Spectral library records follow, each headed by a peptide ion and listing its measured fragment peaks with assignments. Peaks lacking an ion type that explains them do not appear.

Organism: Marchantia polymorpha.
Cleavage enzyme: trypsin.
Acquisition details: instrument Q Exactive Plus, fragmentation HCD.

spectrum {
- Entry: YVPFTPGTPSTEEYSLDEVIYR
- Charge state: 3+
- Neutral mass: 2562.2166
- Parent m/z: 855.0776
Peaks
mass=102.05, height=13 "immonium E"
mass=120.08, height=11 "immonium F"
mass=136.08, height=100 "immonium Y"
mass=173.13, height=7 "int(SL-CO)"
mass=175.12, height=26 "y1"
mass=201.12, height=9 "int(SL)"
mass=231.10, height=6 "int(TE)"
mass=235.14, height=43 "a2"
mass=245.13, height=26 "b2-H2O"
mass=256.13, height=8 "int(TPG)"
mass=263.14, height=21 "b2"
mass=328.16, height=20 "int(PFT-H2O)"
mass=338.18, height=41 "y2"
mass=346.17, height=55 "int(PFT)"
mass=451.26, height=30 "y3"
mass=544.22, height=17 "int(PSTEE)"
mass=550.33, height=23 "y4"
mass=601.30, height=20 "int(PFTPGT)"
mass=608.31, height=16 "b5"
mass=679.38, height=31 "y5"
mass=794.40, height=82 "y6"
mass=842.40, height=6 "y14-NH3++"
mass=845.42, height=6 "b8-H2O"
mass=850.90, height=19 "y14++"
mass=863.43, height=14 "b8"
mass=892.41, height=5 "y15-H2O++"
mass=907.48, height=47 "y7"
mass=969.46, height=10 "y17-H2O++"
mass=978.46, height=23 "y17++"
mass=994.51, height=68 "y8"
mass=1157.58, height=35 "y9"
mass=1286.62, height=16 "y10"
mass=1406.65, height=9 "b13"
mass=1415.66, height=6 "y11"
mass=1700.80, height=8 "y14"
}
Estimated probability: 99%

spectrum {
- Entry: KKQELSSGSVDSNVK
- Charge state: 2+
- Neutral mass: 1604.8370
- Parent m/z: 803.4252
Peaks
mass=129.10, height=52 "y1-H2O"
mass=130.09, height=13 "y1-NH3"
mass=147.11, height=27 "y1"
mass=257.20, height=27 "b2"
mass=360.22, height=13 "y3"
mass=385.25, height=13 "b3"
mass=447.26, height=45 "y4"
mass=514.29, height=15 "b4"
mass=562.28, height=19 "y5"
mass=627.39, height=25 "b5"
mass=672.33, height=11 "b13-NH3++"
mass=680.84, height=22 "b13++"
mass=730.37, height=41 "b14++"
mass=739.38, height=100 "y14++"
mass=794.41, height=50 "prec-H2O++"
mass=805.40, height=13 "y8"
mass=892.43, height=19 "y9"
mass=979.47, height=41 "y10"
mass=1044.57, height=13 "b10"
mass=1092.55, height=28 "y11"
mass=1159.59, height=22 "b11"
mass=1221.59, height=18 "y12"
mass=1332.61, height=13 "y13-NH3"
mass=1349.65, height=39 "y13"
}
Estimated probability: 99%

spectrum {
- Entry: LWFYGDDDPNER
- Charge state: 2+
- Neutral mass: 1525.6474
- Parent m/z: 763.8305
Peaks
mass=120.08, height=22 "immonium F"
mass=136.08, height=11 "immonium Y"
mass=159.09, height=11 "immonium W"
mass=175.12, height=13 "y1"
mass=272.17, height=52 "a2"
mass=283.14, height=16 "int(FY-CO)"
mass=300.17, height=100 "b2"
mass=304.16, height=2 "y2"
mass=306.16, height=8 "int(WF-CO)"
mass=311.14, height=5 "int(FY)"
mass=334.15, height=5 "int(WF)"
mass=368.16, height=1 "int(FYG)"
mass=418.21, height=1 "y3"
mass=447.24, height=17 "b3"
mass=483.18, height=1 "int(FYGD)"
mass=498.23, height=5 "y4-NH3"
mass=515.26, height=93 "y4"
mass=540.71, height=3 "y9++"
mass=612.27, height=1 "y5-H2O"
mass=614.24, height=2 "y10++"
mass=630.28, height=17 "y5"
mass=745.31, height=16 "y6"
mass=860.33, height=8 "y7"
mass=899.34, height=2 "y8-H2O"
mass=917.36, height=64 "y8"
mass=1062.41, height=2 "y9-H2O"
mass=1080.42, height=66 "y9"
mass=1209.47, height=1 "y10-H2O"
mass=1210.46, height=2 "y10-NH3"
mass=1227.49, height=85 "y10"
}
Estimated probability: 98%